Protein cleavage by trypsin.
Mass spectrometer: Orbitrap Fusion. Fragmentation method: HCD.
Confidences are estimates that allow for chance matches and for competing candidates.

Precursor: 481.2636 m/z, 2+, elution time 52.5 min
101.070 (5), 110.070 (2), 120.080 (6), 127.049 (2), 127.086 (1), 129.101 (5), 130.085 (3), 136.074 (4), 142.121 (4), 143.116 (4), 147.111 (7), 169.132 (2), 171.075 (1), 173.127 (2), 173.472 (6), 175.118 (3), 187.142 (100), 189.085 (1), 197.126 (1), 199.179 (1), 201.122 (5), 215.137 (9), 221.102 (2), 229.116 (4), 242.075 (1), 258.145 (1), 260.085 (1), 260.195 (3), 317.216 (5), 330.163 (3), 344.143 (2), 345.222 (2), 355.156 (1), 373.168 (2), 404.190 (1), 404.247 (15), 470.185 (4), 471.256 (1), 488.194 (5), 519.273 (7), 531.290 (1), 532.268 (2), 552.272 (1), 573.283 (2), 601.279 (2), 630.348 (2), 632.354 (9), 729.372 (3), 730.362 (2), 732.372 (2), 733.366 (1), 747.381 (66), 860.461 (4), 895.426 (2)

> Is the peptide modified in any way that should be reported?
No modification to report.

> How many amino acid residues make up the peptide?
The peptide has 9 residues.

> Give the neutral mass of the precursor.
Taking the proton mass 1.00728 off the m/z and then multiplying by 2 gives 960.513 Da.

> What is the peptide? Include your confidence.
TIDLDSGLK
Reliability: very high, 99%

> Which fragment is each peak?
y1 147.111
y2 260.195
y3 317.216
y4 404.247
y5 519.273
y6 632.354
y7 747.381
y8 860.461
b2 215.137
b3 330.163
y1-H2O 129.101
y1-NH3 130.085
y7-H2O 729.372
b2-H2O 197.126
a2 187.142
internal ID-CO 201.122
internal ID 229.116
internal DSG-H2O 242.075
internal SGL 258.145
internal DSG 260.085
internal DLD 344.143
internal LDSG 373.168